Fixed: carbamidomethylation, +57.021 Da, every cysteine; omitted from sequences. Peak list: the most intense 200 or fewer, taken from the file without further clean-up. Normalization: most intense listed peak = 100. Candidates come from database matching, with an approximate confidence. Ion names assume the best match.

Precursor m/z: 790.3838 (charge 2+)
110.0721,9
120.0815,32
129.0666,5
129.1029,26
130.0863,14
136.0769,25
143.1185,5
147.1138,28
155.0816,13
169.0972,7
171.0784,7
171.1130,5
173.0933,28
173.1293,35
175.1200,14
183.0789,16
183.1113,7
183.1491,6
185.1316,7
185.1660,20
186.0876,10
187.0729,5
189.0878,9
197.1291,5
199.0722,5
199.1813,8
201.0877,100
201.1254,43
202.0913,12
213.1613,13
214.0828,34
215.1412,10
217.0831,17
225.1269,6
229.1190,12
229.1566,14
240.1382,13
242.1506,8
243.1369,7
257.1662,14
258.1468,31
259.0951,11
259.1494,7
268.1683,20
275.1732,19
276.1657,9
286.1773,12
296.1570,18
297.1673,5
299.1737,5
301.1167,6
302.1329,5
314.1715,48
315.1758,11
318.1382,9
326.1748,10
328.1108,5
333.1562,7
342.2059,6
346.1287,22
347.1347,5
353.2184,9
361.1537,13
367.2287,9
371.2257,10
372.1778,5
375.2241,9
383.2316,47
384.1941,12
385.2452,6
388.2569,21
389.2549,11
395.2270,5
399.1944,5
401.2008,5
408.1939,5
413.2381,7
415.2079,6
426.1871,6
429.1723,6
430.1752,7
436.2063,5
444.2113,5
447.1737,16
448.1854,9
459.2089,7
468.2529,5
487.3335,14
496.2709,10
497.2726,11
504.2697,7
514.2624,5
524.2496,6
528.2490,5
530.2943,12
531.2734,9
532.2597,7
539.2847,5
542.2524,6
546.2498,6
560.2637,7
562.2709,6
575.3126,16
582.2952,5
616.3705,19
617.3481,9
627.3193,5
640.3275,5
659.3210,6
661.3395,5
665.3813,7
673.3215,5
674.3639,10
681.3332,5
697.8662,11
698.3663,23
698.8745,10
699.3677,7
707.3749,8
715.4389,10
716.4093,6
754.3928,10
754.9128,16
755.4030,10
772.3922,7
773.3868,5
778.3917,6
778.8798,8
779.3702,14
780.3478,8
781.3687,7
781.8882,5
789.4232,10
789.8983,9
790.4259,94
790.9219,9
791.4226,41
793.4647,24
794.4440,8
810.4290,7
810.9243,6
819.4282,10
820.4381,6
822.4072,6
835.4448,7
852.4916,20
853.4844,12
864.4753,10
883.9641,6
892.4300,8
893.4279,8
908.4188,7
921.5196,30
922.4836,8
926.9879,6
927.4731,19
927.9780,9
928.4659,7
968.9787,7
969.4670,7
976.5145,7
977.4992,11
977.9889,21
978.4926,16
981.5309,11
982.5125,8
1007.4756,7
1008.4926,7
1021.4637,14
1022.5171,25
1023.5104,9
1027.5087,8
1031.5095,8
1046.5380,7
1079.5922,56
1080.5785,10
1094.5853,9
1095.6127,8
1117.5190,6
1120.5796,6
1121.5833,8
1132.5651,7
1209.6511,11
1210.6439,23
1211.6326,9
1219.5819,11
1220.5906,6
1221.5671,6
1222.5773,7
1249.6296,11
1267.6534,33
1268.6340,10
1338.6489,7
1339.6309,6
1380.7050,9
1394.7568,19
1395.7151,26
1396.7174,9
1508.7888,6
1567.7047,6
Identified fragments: y1 at 147.1138, y3 at 375.2241, y4 at 504.2697, y5 at 575.3126, y6 at 674.3639, y9 at 1031.5095, y10 at 1132.5651, y11 at 1219.5819, b2 at 214.0828, b3 at 361.1537, b4 at 448.1854, y1-H2O at 129.1029, y1-NH3 at 130.0863, y2-H2O at 258.1468, b4-H2O at 430.1752, a2 at 186.0876, a3 at 333.1562, precursor-H2O^2+ at 781.3687, imm(F) at 120.0815, y2-H2O iso1 at 259.1494, y11 iso1 at 1220.5906
Best hit: (fo)-GQFSTDELVAEVEK
Assignment confidence: 40%
Alternatives: none in contention

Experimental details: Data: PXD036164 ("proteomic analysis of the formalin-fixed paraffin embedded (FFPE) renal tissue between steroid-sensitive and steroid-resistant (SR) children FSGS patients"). In terms of species, the sample is from Homo sapiens. Pediatric focal segmental glomerulosclerosis patients were compared by steroid response to find proteins and pathways linked to steroid resistance. Formalin-fixed paraffin-embedded renal biopsies from steroid-sensitive and steroid-resistant patients were profiled by label-free LC-MS/MS proteomics. The sample: material: kidney biopsy, formalin-fixed paraffin-embedded; clinical group: focal segmental glomerulosclerosis (children). Proteolytic enzyme: trypsin. Precursors were fragmented using HCD; instrument: Q Exactive HF.